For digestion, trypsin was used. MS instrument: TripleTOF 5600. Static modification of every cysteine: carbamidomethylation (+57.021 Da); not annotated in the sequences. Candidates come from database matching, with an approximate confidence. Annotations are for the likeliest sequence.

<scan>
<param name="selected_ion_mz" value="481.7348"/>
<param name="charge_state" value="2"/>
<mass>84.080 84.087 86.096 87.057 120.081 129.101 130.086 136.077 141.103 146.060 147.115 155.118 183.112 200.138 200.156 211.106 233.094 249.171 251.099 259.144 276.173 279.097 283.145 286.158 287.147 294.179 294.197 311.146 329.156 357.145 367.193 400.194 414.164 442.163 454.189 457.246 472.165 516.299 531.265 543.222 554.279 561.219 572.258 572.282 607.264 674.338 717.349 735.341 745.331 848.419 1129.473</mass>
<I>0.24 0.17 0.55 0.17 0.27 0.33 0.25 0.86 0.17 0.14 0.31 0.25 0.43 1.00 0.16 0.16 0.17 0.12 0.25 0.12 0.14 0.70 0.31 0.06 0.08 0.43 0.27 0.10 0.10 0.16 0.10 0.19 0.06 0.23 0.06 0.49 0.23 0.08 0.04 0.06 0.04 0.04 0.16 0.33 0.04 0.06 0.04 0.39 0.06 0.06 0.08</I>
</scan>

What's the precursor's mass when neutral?
From (m/z − 1.00728) × 2 we get 961.455 Da.

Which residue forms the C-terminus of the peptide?
The residue is lysine (K).

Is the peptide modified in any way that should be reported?
No modification to report.

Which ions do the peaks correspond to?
{"147.12": "y1+", "294.18": "y2+", "457.25": "y3+", "572.28": "y4+", "735.34": "y5+", "848.42": "y6+", "130.09": "y1-NH3+", "276.17": "y2-H2O+", "211.11": "b2-NH3+", "87.06": "a1+", "200.14": "a2+", "279.10": "YD internal", "442.16": "YDY internal", "86.10": "immonium L/I", "120.08": "immonium F", "136.08": "immonium Y"}

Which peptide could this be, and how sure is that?
NIYDYFK
Confidence: 99%

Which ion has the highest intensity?
Peak at m/z 200.138, assigned a2+: the first 2 residues (NI), charge 1+, minus CO.

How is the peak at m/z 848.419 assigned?
What appears at m/z 848.419 is y6+, namely the last 6 residues (IYDYFK), charge 1+.